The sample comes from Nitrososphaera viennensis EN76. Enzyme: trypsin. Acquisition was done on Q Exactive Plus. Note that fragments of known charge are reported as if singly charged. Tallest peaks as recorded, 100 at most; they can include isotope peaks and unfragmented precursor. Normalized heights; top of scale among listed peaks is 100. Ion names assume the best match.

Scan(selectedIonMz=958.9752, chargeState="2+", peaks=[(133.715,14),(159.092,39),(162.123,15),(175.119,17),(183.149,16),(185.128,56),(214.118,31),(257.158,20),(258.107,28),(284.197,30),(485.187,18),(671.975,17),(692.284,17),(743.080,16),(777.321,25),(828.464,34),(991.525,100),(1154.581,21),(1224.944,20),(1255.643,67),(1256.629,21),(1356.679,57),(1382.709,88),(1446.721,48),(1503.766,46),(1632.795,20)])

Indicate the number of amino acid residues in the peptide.
Residues: 16.

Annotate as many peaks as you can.
y_1 +R	175.119
y_6	828.464
y_7 +Y	991.525
y_8 +Y	1154.581
y_9 +T	1255.643
y_10 +T	1356.679
y_11 +F	1503.766
y_12 +E	1632.795
b_3 +GVG	214.118
GAE internal	258.107

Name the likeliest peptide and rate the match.
GVGAEFTTYYYYTILR
Match probability: 99%

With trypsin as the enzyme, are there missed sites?
No missed sites.